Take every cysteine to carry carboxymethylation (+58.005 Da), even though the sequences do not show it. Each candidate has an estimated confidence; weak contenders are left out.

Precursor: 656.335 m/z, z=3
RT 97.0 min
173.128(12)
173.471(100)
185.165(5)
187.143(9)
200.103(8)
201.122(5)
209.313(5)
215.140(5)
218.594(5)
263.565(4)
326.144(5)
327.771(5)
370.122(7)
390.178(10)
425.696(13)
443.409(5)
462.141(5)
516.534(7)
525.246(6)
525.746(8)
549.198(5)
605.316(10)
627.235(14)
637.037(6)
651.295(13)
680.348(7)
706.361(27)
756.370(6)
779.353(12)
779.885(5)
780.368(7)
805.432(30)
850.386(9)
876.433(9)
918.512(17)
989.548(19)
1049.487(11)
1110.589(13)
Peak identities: y5 (605.316) | y6 (706.361) | y7 (805.432) | y8 (918.512) | y9 (989.548) | b3 (370.122) | b6 (651.295) | b6^2+ (326.144) | b7 (779.353) | b7^2+ (390.178) | b8 (850.386) | b8^2+ (425.696) | b10 (1049.487) | b10^2+ (525.246) | VT-CO internal (173.128) | AQ internal (200.103) | VT internal (201.122)
Best match: CHAPLAQAQALVTSELEK, probability 0.99
Modifications: only the fixed ones | Chemical formula: C84H139N23O29S | Monoisotopic mass: 1965.9830 Da | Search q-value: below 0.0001 | Neutral mass: 1965.983 Da

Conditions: Sampled organism(s): Sus scrofa. The sample: material: vocal fold; treatment: decellularized. Protease used: trypsin. Instrument for these spectra: Orbitrap Fusion.